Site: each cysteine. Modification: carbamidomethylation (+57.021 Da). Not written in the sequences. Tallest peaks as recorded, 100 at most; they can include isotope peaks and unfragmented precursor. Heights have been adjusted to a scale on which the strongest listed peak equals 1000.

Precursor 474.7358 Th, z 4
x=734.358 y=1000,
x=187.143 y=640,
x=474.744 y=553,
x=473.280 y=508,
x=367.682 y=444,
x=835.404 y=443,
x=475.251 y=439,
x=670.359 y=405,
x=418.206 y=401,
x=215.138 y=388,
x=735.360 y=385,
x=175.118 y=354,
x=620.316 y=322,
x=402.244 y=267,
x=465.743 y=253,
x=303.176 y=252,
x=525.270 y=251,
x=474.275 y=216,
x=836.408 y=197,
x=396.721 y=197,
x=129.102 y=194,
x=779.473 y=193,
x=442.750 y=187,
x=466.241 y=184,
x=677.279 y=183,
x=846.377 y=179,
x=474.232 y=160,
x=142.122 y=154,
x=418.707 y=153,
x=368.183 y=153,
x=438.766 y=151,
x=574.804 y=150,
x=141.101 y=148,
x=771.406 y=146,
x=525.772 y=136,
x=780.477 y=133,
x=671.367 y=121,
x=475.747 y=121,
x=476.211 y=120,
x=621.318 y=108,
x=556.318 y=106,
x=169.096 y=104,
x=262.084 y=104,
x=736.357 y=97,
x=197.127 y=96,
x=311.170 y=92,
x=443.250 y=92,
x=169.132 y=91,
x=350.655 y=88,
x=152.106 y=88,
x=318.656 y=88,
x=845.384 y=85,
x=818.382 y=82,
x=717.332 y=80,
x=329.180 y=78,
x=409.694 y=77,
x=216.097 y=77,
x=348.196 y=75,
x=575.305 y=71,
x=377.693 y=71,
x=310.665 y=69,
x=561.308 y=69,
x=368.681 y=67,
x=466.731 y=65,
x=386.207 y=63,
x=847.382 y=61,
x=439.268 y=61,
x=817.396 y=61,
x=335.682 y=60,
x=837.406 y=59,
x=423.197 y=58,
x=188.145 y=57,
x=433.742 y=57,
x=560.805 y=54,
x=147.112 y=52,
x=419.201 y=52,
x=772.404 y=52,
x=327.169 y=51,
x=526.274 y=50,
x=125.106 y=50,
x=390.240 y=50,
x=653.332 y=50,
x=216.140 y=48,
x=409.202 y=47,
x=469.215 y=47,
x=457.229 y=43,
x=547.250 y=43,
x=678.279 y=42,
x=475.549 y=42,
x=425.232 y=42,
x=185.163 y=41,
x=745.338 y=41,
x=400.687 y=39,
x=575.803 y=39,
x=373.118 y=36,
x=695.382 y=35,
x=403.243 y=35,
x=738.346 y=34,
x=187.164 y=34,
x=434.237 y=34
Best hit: KPEPRPETNVAGGSGEDR
Probability correct: 90%
Also possible: n/a
Modifications: none
Formula: C77H126N26O30
Monoisotopic mass: 1894.9133 Da
Matched intensity: 10%
Bonds covered: 4 of 17
Observed mass: 1894.914 Da
Order taken from the database: K1-N9, G12-D17
Matched peaks: 169.10 [b3-H2O++] | 175.12 [y1+] | 434.24 [b4-H2O+] | 525.27 [b9++] | 525.77 [b9++ 13C] | 526.27 [b9++ 13C2] | 574.80 [b10++] | 575.31 [b10++ 13C] | 575.80 [b10++ 13C2] | 677.28 [y7+] | 678.28 [y7+ 13C]

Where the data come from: Source species: Caenorhabditis elegans. The sample: material: embryos; treatment: heat stress (26 °C); extract: GFP-Trap immunoprecipitation. The digestion used trypsin. The measurements used Orbitrap Exploris 480 as the mass spectrometer and HCD for fragmentation.